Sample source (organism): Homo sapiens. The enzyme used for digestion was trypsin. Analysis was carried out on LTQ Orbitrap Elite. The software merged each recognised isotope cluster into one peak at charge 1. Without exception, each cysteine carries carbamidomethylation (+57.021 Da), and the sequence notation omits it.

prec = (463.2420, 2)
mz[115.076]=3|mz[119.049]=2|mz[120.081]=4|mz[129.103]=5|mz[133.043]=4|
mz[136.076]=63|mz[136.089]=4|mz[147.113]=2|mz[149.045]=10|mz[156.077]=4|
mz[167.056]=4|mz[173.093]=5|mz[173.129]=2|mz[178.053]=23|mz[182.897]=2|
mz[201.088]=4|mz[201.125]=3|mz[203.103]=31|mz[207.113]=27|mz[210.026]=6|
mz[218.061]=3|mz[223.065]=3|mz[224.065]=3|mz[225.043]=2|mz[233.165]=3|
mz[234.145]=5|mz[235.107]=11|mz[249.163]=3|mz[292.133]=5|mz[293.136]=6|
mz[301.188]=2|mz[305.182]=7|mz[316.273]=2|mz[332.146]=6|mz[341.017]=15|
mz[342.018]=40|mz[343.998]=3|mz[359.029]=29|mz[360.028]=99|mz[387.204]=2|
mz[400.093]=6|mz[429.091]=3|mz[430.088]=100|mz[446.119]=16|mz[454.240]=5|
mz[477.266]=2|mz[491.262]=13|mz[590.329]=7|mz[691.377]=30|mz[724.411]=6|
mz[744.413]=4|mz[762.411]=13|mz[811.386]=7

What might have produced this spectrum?
YATVWASK
Reliability: 99%

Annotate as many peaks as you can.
[(129.103, "y1-18"), (136.076, "Imm-Y"), (147.113, "y1"), (207.113, "a2"), (234.145, "y2"), (235.107, "b2"), (305.182, "y3"), (387.204, "int TVW"), (454.240, "prec-18(2+)"), (491.262, "y4"), (590.329, "y5"), (691.377, "y6"), (744.413, "y7-18"), (762.411, "y7")]

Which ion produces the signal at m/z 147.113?
m/z 147.113 is identified as y1, representing the last residue (K), charge 1+.